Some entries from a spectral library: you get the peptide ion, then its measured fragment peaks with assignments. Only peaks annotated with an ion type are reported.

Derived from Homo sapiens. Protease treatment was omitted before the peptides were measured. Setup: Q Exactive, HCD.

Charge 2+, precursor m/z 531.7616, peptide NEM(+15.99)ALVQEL
84.04 8 imm. E-H2O
86.10 100 imm. L/I
87.06 4 a1
101.07 7 imm. Q
102.06 10 imm. E
132.10 40 y1
216.10 9 a2
228.13 3 int. VQ
243.13 16 y2-H2O
244.09 4 b2
258.11 3 int. QE
371.19 3 y3-H2O
391.13 3 b3
462.17 8 b4
575.25 10 b5
674.32 5 b6
P(correct): 0.99